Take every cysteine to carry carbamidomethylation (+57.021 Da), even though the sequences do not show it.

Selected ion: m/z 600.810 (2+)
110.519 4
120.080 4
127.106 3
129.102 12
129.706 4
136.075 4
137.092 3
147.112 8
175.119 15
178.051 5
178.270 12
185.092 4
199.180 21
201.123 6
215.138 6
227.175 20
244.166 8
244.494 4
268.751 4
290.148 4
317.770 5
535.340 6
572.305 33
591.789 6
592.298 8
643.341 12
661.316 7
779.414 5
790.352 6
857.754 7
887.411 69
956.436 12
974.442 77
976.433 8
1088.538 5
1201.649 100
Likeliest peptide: ILSPEELEDR - 99%
Chemical formula: C51H85N13O20 | Calculated mass: 1199.6034 Da | Matched intensity: 48% | Taxon: Mus musculus | Observed mass: 1199.605 Da
Peak annotations:
- y8, 974.442
- y7, 887.411
- a2, 199.180
- b2, 227.175
- y1, 175.119
- y8-H2O, 956.436
- parent-NH3^2, 592.298
- y5, 661.316
- internal LS, 201.123
- y6, 790.352
- y2, 290.148
- internal SP, 185.092

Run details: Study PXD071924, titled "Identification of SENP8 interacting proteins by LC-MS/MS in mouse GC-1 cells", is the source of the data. The sample originates from Mus musculus. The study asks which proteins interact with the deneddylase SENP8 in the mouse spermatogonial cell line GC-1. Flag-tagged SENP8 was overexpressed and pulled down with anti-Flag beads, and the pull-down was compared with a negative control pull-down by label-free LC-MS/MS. Conditions of this sample: strain: GC-1 spermatogonial cell line; material: cell lysate; extract: anti-Flag immunoprecipitation, in-gel digest. The digest was prepared with trypsin. Measurements were performed with Orbitrap Fusion Lumos as the instrument. These are deconvoluted peaks, so an ion of higher charge, the precursor included, can appear at its 1+ m/z.